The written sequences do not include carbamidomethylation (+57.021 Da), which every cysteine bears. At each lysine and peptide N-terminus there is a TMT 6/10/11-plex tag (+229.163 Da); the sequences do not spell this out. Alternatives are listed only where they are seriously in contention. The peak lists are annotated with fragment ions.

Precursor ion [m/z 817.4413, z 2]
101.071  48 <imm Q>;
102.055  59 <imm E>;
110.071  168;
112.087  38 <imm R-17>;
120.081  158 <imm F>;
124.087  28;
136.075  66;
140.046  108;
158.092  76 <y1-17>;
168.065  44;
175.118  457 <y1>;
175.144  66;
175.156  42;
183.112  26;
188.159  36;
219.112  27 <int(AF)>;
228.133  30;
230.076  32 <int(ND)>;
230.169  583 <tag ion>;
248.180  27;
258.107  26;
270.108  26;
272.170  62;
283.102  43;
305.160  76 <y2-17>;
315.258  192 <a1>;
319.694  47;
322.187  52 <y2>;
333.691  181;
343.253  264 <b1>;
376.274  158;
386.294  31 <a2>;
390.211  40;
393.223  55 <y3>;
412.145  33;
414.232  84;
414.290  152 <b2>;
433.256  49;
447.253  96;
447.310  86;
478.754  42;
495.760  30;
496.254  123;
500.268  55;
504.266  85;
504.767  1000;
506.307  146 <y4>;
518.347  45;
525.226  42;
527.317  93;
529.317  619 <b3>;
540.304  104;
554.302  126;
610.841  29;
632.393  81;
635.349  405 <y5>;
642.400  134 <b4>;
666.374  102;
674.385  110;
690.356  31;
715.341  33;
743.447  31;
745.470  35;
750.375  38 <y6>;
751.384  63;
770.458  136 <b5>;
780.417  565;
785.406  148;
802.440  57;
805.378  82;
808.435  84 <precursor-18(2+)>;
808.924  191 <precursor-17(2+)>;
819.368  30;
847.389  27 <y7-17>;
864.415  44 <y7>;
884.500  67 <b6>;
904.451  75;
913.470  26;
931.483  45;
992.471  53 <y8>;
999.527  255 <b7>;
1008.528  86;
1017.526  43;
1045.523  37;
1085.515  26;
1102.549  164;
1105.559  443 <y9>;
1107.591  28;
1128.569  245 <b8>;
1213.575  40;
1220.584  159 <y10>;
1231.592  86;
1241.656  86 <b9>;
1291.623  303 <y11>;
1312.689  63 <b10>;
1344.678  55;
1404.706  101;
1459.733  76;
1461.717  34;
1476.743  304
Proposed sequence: LADLQNDEIAFR (prob. 0.99)
PTMs: only the fixed ones
Molecular formula: C69[13C]4H117N18[15N]O23
Mass error: +0.4 ppm
Intensity explained: 49%
Protein match: Small ribosomal subunit protein eS1 (v1g242621, A7S3J7)

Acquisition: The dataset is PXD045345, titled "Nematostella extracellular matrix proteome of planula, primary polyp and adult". The sample was taken from Nematostella vectensis. Recorded for this sample: material: decellularized mesoglea (extracellular matrix). The protease here was trypsin. Data acquired on Q Exactive.